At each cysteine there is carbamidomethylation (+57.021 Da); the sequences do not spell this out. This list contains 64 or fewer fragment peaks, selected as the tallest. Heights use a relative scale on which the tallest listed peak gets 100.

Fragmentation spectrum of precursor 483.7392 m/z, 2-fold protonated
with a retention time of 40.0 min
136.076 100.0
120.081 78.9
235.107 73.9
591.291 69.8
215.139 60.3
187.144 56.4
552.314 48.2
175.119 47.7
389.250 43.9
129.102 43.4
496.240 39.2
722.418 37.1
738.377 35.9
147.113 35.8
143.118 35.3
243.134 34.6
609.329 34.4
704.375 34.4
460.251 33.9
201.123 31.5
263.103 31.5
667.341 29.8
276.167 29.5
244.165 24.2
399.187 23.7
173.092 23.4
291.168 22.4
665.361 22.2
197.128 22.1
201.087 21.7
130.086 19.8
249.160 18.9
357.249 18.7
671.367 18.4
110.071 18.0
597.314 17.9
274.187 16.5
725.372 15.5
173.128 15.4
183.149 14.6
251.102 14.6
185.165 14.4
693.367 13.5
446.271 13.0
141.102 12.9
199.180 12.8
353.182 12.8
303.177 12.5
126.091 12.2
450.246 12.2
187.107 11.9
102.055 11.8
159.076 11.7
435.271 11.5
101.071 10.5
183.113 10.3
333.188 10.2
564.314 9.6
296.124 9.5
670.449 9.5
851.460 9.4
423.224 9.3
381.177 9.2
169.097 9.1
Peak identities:
mz,ion
175.12,y1 +R
274.19,y2 +V
460.25,y4 +GE
591.29,y5 +M
704.38,y6 +I
263.10,b2 +DF
235.11,a2
102.06,imm. E
120.08,imm. F
Match: DFIMGEVR
Match confidence: moderate, 70%
Next best: DFLMGEVR, very weak, 25%
Mass alone cannot separate the I and L versions.

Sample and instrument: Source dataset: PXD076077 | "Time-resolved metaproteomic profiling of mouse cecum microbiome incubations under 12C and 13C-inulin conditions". Proteins were cut into peptides with trypsin. Setup: Orbitrap Fusion, HCD.